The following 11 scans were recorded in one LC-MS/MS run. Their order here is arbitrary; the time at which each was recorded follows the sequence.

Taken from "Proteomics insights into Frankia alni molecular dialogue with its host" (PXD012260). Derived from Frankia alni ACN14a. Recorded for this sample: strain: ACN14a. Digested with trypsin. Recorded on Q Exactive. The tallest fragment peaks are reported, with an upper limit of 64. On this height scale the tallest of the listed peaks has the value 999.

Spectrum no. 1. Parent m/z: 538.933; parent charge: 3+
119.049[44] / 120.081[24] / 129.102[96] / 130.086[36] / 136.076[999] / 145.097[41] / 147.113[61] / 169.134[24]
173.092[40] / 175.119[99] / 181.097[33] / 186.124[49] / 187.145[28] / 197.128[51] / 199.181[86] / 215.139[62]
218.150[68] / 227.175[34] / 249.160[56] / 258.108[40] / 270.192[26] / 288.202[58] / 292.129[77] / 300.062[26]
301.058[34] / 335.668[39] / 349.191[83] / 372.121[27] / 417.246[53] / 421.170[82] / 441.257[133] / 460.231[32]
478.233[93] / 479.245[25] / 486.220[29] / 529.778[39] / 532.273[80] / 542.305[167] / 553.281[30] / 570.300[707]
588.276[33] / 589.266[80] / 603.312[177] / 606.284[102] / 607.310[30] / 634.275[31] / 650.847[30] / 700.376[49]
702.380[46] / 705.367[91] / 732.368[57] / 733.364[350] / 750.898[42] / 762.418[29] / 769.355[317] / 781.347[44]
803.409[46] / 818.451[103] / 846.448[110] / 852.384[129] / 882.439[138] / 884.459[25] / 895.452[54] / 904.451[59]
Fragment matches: y1+ = 147.113; y2+ = 218.150; y3+ = 349.191; y4+ = 478.233; y6+ = 769.355; y7+ = 882.439; b2+ = 270.192; b4+ = 441.257; b5+ = 570.300; b6+ = 733.364; b7+ = 846.448; y1-H2O+ = 129.102; y1-NH3+ = 130.086; y5-H2O+ = 588.276; y5-NH3+ = 589.266; a5+ = 542.305; a6+ = 705.367; a7+ = 818.451; internal-QE = 258.108; internal-YQ = 292.129; internal-YQE = 421.170; imm Y = 136.076
Candidate peptides:
1) RLGNEYLYQEMAK (90%)
Retention time: 35.8 min

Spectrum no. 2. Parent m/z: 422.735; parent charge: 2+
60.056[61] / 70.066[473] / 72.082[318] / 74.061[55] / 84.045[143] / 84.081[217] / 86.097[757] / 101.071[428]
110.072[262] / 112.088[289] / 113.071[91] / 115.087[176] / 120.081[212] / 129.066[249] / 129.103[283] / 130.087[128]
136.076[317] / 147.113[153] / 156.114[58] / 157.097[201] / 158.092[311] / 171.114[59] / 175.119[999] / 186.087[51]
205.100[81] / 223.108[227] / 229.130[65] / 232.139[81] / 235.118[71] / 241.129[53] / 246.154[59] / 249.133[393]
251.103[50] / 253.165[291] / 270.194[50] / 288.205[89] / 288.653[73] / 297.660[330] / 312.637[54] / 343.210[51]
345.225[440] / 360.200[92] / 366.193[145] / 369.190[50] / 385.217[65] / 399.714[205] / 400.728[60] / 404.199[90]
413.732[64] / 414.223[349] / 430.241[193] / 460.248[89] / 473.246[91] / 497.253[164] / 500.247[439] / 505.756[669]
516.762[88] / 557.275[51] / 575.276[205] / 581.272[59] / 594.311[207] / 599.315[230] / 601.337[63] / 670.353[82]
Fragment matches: y1+ = 175.119; y2+ = 246.154; y3+ = 345.225; y4+ = 460.248; y5+ = 575.276; y6++ = 366.193; b2+ = 270.194; b3+ = 385.217; b4+ = 500.247; b5+ = 599.315; b6+ = 670.353; y1-NH3+ = 158.092; y2-NH3+ = 229.130; y5-H2O+ = 557.275; b2-NH3+ = 253.165; parent-H2O++ = 413.732; parent-NH3++ = 414.223; internal-VA = 171.114; imm V = 72.082; imm L/I = 86.097; imm R-NH3 = 112.088
Candidate peptides:
1) IRDDVAR (99%)
Retention time: 9.4 min

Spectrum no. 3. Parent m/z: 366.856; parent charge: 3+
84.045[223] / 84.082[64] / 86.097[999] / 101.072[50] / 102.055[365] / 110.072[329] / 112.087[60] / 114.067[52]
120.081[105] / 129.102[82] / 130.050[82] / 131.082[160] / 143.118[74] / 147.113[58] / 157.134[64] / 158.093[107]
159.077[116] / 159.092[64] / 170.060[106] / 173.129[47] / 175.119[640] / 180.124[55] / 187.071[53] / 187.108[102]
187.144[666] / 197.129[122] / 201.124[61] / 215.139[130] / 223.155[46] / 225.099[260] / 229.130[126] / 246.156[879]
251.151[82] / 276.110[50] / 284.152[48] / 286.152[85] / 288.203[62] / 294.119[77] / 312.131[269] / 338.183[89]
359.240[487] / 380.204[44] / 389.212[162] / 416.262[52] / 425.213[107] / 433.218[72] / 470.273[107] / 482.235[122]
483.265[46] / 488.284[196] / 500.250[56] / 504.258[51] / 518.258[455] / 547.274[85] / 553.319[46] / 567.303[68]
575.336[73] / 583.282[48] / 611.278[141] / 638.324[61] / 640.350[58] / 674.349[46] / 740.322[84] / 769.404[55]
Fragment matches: y1+ = 175.119; y2+ = 246.156; y3+ = 359.240; y3++ = 180.124; y4+ = 488.284; y6+ = 674.349; b3+ = 312.131; b4+ = 425.213; b5+ = 482.235; b6+ = 611.278; b7+ = 740.322; y1-NH3+ = 158.093; y2-NH3+ = 229.130; y4-H2O+ = 470.273; b3-H2O+ = 294.119; a6+ = 583.282; internal-GE-CO = 159.077; internal-GE = 187.071; internal-HL-CO = 223.155; internal-SH = 225.099; internal-HL = 251.151; internal-SHL = 338.183; imm E-H2O = 84.045; imm L/I = 86.097; imm E = 102.055; imm H = 110.072; imm R-NH3 = 112.087
Candidate peptides:
1) SSHLGEEIAR (99%)
Retention time: 17.9 min

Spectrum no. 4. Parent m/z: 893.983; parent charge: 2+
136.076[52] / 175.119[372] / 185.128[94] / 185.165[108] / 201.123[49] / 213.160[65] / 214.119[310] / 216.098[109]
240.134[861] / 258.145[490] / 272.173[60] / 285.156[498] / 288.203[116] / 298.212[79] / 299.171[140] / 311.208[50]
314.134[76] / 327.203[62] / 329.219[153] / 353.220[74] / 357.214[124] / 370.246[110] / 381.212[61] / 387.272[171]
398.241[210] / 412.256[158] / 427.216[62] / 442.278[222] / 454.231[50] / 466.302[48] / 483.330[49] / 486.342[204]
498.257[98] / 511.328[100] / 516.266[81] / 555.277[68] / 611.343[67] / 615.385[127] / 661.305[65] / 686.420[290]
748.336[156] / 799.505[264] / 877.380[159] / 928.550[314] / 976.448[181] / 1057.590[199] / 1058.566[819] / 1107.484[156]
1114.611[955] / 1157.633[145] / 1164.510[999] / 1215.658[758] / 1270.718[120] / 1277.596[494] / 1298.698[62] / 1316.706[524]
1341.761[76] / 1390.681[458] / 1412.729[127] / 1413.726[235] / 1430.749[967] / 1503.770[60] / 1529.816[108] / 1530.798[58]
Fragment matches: y1+ = 175.119; y2+ = 288.203; y3+ = 387.272; y4+ = 486.342; y5+ = 615.385; y6+ = 686.420; y7+ = 799.505; y8+ = 928.550; y9+ = 1057.590; y10+ = 1114.611; y11+ = 1215.658; y12+ = 1316.706; y13+ = 1430.749; y14+ = 1529.816; b3+ = 258.145; b4+ = 357.214; y3-NH3+ = 370.246; y12-H2O+ = 1298.698; y13-H2O+ = 1412.729; y13-NH3+ = 1413.726; b3-H2O+ = 240.134; b5-NH3+ = 454.231; b6-NH3+ = 555.277; a4+ = 329.219; internal-LA = 185.128; internal-LV-CO = 185.165; internal-SL = 201.123; internal-LV = 213.160; internal-VN = 214.119; internal-NT = 216.098; internal-LVN = 327.203
Candidate peptides:
1) GSLVNTTGEELAEVVLR (99%)
Retention time: 57.2 min

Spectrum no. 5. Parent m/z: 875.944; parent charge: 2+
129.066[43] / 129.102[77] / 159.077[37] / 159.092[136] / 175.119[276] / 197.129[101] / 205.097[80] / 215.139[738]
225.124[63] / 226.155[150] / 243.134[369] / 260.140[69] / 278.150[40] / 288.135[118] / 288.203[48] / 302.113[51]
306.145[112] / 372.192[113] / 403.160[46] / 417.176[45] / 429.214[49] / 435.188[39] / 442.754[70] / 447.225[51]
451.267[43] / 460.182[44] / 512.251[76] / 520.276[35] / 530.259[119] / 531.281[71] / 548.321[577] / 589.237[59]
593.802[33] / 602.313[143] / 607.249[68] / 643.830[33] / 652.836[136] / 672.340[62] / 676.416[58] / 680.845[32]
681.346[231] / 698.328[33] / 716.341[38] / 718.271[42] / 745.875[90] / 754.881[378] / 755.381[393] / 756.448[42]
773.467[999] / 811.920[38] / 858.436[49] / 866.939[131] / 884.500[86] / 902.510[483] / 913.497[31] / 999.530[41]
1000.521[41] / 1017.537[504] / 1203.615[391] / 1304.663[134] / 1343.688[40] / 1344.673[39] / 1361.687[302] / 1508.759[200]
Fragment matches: y1+ = 175.119; y2+ = 288.203; y3+ = 451.267; y4+ = 548.321; y5+ = 676.416; y6+ = 773.467; y7+ = 902.510; y8+ = 1017.537; y9+ = 1203.615; y9++ = 602.313; y10+ = 1304.663; y10++ = 652.836; y11+ = 1361.687; y11++ = 681.346; y12+ = 1508.759; y12++ = 754.881; b2+ = 243.134; b4+ = 447.225; y6-NH3+ = 756.448; y7-H2O+ = 884.500; y7-H2O++ = 442.754; y8-H2O+ = 999.530; y9-NH3++ = 593.802; y10-H2O++ = 643.830; y11-H2O++ = 672.340; y12-H2O++ = 745.875; b2-H2O+ = 225.124; b3-H2O+ = 372.192; b4-H2O+ = 429.214; b5-H2O+ = 530.259; b6-H2O+ = 716.341; a2+ = 215.139; parent-H2O++ = 866.939; internal-GT = 159.077; internal-FG = 205.097; internal-PK = 226.155; internal-TW-CO = 260.140; internal-TW = 288.135; internal-WD = 302.113; internal-FGT = 306.145; internal-TWD = 403.160; internal-GTWD = 460.182; imm W = 159.092; y12++ iso1 = 755.381
Candidate peptides:
1) EIFGTWDEPKPYIR (99%)
Retention time: 48.4 min

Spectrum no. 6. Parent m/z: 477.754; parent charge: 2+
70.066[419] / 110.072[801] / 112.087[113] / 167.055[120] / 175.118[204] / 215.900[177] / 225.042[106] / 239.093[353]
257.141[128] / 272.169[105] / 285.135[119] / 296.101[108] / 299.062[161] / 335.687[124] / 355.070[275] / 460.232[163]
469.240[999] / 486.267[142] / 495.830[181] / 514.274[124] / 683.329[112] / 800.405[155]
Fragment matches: y1+ = 175.118; y2+ = 272.169; y5+ = 514.274; y6++ = 335.687; b2+ = 285.135; b6+ = 683.329; y7-NH3+ = 800.405; a2+ = 257.141; parent-NH3++ = 469.240; imm P = 70.066; imm H = 110.072; imm R-NH3 = 112.087
Candidate peptides:
1) HFRGNAPR (99%)
Retention time: 4.7 min

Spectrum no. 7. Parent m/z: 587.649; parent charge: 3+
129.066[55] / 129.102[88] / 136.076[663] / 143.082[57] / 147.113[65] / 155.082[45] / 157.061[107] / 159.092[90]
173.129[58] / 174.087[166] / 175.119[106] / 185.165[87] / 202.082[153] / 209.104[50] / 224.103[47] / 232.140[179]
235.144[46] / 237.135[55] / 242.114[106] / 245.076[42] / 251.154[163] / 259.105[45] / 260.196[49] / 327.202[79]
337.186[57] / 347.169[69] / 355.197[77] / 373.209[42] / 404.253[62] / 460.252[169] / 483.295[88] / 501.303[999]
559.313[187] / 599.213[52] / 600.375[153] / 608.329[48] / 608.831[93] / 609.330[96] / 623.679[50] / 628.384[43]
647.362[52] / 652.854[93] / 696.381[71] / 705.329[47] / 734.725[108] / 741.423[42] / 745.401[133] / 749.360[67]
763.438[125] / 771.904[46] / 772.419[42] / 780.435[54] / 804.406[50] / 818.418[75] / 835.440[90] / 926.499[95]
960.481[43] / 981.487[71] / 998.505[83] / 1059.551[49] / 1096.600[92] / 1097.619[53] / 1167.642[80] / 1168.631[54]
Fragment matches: y1+ = 147.113; y2+ = 260.196; y4+ = 404.253; y5+ = 501.303; y5++ = 251.154; y6+ = 600.375; y7+ = 763.438; y8+ = 926.499; y10+ = 1096.600; y11+ = 1167.642; y12++ = 652.854; y15++ = 780.435; b2+ = 202.082; b3+ = 259.105; b9+ = 835.440; b10+ = 998.505; y1-H2O+ = 129.102; y5-H2O+ = 483.295; b8-NH3+ = 705.329; b9-NH3+ = 818.418; b10-NH3+ = 981.487; a2+ = 174.087; internal-AG = 129.066; internal-PG = 155.082; internal-HA = 209.104; internal-PGS-H2O = 224.103; internal-VH = 237.135; internal-PGS = 242.114; internal-PGSL = 355.197; imm Y = 136.076
Candidate peptides:
1) NSGVVHAGLYYVPGSLK (99%)
Retention time: 42.0 min

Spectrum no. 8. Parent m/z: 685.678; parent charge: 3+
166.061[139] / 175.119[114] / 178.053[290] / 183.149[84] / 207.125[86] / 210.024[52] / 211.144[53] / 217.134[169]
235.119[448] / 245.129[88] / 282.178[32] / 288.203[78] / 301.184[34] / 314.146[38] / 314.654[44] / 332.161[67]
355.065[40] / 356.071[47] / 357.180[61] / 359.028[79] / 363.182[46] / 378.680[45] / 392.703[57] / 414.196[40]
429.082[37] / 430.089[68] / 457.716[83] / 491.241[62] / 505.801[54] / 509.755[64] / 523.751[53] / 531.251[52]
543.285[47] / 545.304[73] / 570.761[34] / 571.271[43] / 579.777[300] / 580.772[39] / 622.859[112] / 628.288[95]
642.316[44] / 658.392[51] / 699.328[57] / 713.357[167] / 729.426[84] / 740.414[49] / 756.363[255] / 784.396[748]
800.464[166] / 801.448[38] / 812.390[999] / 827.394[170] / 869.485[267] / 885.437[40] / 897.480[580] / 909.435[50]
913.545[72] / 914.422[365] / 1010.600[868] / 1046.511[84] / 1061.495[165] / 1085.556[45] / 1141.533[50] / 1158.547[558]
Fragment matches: y1+ = 175.119; y3+ = 363.182; y4+ = 491.241; y5+ = 628.288; y5++ = 314.654; y6+ = 699.328; y7+ = 756.363; y7++ = 378.680; y8+ = 827.394; y8++ = 414.196; y9+ = 914.422; y9++ = 457.716; y10+ = 1061.495; y10++ = 531.251; y11+ = 1158.547; y11++ = 579.777; b6+ = 642.316; b7+ = 713.357; b7++ = 357.180; b8+ = 784.396; b8++ = 392.703; b9+ = 897.480; y11-NH3+ = 1141.533; y11-NH3++ = 571.271; a9+ = 869.485; internal-IP-CO = 183.149; internal-IP = 211.144; internal-PF-CO = 217.134; internal-PF = 245.129; internal-PFS = 332.161
Candidate peptides:
1) DGRAEIAAIPFSAGAHQGMR (99%)
Retention time: 40.1 min

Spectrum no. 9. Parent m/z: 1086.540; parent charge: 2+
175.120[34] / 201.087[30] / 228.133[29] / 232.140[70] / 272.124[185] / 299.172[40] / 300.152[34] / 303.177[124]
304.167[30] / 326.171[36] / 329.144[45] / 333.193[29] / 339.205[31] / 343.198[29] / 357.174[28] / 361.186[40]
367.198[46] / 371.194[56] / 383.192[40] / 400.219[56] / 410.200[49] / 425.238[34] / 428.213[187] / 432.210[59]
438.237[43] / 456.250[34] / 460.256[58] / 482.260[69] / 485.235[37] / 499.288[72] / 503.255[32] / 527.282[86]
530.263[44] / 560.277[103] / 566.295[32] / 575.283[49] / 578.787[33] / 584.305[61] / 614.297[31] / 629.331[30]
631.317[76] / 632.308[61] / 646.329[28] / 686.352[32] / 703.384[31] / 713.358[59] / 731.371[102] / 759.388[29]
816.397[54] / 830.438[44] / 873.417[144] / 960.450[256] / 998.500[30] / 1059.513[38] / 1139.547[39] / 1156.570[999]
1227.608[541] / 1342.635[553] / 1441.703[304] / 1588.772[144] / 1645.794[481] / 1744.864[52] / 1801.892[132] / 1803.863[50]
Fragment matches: y1+ = 175.120; y2+ = 232.140; y3+ = 303.177; y5+ = 503.255; y6+ = 560.277; y7+ = 631.317; y9+ = 816.397; y10+ = 873.417; y11+ = 960.450; y12+ = 1059.513; y12++ = 530.263; y13+ = 1156.570; y13++ = 578.787; y14+ = 1227.608; y15+ = 1342.635; y16+ = 1441.703; y17+ = 1588.772; y18+ = 1645.794; y19+ = 1744.864; y20+ = 1801.892; b3+ = 272.124; b4+ = 371.194; b5+ = 428.213; b6+ = 527.282; b7+ = 584.305; b8+ = 731.371; b9+ = 830.438; y13-NH3+ = 1139.547; b5-H2O+ = 410.200; b7-H2O+ = 566.295; b8-H2O+ = 713.358; b11-H2O+ = 998.500; a4+ = 343.198; a5+ = 400.219; a6+ = 499.288; internal-AE = 201.087; internal-VGF = 304.167; internal-AGAE = 329.144; internal-AEVG = 357.174; internal-GVGF = 361.186; internal-VDAP = 383.192
Candidate peptides:
1) AAEVGVGFVDAPVSGGQAGAEAGR (99%)
Retention time: 46.0 min

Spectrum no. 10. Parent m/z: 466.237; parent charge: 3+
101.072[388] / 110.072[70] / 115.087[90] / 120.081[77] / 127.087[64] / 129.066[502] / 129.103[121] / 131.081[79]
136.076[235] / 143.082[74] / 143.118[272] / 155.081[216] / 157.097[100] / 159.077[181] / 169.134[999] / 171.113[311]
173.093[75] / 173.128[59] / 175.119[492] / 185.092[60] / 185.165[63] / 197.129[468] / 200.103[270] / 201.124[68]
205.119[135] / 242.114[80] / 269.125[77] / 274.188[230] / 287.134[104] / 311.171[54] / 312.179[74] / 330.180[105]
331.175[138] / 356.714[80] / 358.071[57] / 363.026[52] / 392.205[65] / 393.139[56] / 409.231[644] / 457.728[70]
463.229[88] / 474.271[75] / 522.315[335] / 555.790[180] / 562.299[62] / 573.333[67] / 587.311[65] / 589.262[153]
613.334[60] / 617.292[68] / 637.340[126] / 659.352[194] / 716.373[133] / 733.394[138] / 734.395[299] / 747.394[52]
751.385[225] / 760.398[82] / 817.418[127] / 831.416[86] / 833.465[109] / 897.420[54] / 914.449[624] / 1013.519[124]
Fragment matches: y1+ = 175.119; y2+ = 312.179; y3+ = 409.231; y3++ = 205.119; y4+ = 522.315; y5+ = 637.340; y6+ = 751.385; y7+ = 914.449; y7++ = 457.728; y8+ = 1013.519; y9++ = 555.790; b2+ = 129.066; b3+ = 200.103; b4+ = 287.134; y3-NH3+ = 392.205; y7-NH3+ = 897.420; b4-H2O+ = 269.125; a2+ = 101.072; internal-AA-CO = 115.087; internal-AS-CO = 131.081; internal-AA = 143.082; internal-SP-CO = 157.097; internal-AS = 159.077; internal-PV-CO = 169.134; internal-SP = 185.092; internal-PV = 197.129; internal-YND = 393.139; internal-DLPH = 463.229; internal-PVYND = 589.262; imm H = 110.072; imm Y = 136.076
Candidate peptides:
1) GAASPVYNDLPHR (99%)
Retention time: 29.1 min

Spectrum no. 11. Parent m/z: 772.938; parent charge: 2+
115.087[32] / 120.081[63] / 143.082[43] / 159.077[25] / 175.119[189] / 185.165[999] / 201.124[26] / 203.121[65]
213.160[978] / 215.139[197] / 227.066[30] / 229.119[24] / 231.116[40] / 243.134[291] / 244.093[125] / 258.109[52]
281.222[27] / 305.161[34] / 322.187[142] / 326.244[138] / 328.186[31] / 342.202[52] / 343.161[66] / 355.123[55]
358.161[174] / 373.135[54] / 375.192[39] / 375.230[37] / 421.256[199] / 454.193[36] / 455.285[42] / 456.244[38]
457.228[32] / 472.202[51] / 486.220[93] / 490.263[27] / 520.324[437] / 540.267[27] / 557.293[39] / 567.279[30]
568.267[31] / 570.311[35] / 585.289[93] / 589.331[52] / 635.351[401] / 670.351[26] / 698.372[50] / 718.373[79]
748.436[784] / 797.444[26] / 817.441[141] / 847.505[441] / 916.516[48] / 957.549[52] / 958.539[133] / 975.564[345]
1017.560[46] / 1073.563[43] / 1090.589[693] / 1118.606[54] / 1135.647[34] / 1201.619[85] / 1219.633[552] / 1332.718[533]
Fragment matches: y1+ = 175.119; y2+ = 322.187; y3+ = 421.256; y4+ = 520.324; y5+ = 635.351; y6+ = 748.436; y7+ = 847.505; y8+ = 975.564; y9+ = 1090.589; y10+ = 1219.633; y11+ = 1332.718; b2+ = 213.160; b3+ = 326.244; b4+ = 455.285; b5+ = 570.311; b6+ = 698.372; b7+ = 797.444; y2-NH3+ = 305.161; y8-H2O+ = 957.549; y8-NH3+ = 958.539; y9-NH3+ = 1073.563; y10-H2O+ = 1201.619; a2+ = 185.165; internal-ID-CO = 201.124; internal-LE-CO = 215.139; internal-ID = 229.119; internal-LE = 243.134; internal-DQ = 244.093; internal-VID = 328.186; internal-VLE = 342.202; internal-DQV = 343.161; internal-EDQ-H2O = 355.123; internal-LED = 358.161; internal-EDQ = 373.135; internal-DQVI = 456.244; internal-VLED = 457.228; internal-EDQV = 472.202; internal-LEDQ = 486.220; imm F = 120.081
Candidate peptides:
1) LVLEDQVIDVVFR (99%)
Likely co-fragmented peptide: MVESLQISAQLTTVVEVDVTR (3+, m/z 773.42): b2+ = 231.116; y4+ = 490.263; y5+ = 589.331; y6+ = 718.373; y7+ = 817.441; y8+ = 916.516; y9+ = 1017.560; y10+ = 1118.606
Retention time: 59.1 min